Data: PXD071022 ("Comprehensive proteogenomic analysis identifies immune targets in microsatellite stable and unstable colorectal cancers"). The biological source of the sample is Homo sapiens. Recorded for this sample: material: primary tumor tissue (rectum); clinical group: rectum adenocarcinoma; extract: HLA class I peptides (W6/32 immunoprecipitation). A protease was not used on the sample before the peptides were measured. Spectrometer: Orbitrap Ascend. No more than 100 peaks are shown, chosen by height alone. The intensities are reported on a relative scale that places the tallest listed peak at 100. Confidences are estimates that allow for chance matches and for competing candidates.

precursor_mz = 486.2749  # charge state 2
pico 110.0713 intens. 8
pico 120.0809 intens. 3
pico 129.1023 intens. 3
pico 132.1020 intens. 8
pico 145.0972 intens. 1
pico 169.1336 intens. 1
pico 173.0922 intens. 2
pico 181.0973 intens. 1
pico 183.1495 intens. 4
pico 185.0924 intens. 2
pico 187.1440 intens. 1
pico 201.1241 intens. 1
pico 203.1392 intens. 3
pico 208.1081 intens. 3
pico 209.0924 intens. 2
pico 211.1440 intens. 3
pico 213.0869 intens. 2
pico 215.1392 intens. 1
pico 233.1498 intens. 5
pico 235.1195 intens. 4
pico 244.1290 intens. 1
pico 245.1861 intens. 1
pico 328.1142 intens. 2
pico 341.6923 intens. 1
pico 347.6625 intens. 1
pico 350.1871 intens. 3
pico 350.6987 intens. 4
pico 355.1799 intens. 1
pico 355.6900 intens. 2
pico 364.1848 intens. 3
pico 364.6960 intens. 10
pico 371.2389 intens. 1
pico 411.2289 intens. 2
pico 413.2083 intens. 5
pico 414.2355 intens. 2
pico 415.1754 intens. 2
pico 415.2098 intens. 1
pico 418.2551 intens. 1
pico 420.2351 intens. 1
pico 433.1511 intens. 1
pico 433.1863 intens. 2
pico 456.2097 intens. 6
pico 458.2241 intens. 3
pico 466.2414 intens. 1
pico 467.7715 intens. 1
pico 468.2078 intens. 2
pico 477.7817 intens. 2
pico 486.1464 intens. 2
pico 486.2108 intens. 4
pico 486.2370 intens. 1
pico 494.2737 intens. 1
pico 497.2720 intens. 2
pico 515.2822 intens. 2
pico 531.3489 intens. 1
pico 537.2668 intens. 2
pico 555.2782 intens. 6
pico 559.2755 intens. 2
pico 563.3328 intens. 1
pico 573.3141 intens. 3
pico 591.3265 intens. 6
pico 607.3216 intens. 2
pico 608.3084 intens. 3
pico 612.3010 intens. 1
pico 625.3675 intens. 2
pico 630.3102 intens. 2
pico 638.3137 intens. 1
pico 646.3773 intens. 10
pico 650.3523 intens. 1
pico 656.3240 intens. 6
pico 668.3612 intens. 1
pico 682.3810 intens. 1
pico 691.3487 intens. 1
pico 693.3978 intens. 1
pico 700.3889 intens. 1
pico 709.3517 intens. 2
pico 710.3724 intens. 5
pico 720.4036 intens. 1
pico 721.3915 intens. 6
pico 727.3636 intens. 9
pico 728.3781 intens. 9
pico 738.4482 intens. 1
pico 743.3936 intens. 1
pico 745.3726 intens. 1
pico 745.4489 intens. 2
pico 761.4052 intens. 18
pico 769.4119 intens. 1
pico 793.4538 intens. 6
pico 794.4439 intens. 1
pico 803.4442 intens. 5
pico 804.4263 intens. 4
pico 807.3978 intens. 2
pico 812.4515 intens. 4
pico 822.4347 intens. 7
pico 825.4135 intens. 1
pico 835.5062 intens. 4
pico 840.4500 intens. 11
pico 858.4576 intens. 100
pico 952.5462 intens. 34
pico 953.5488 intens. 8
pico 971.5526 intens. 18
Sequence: LPDSDKAIL (90%)
Mods: none
Chemical formula: C43H74N10O15
Theoretical neutral mass: 970.5335 Da
Matched intensity: 43%
Bond coverage: 6 of 8
Precursor neutral mass: 970.535 Da
Residues the ladder does not order: S4-K6
Peak labels: 132.1020 (y1), 183.1495 (a2), 185.0924 (internal PD-CO), 211.1440 (b2), 213.0869 (internal PD), 244.1290 (internal DK), 245.1861 (y2), 355.1799 (b7-H2O^2), 364.1848 (b7^2), 638.3137 (b6-H2O), 646.3773 (y6), 656.3240 (b6), 709.3517 (b7-H2O), 727.3636 (b7), 743.3936 (y7-H2O), 761.4052 (y7), 812.4515 (a8), 822.4347 (b8-H2O), 840.4500 (b8), 858.4576 (y8)
Likely also present: HPLVSGHIL/2 at m/z 486.79, with 235.1195 (b2), 591.3265 (b6), 625.3675 (y6), 738.4482 (y7), 835.5062 (y8)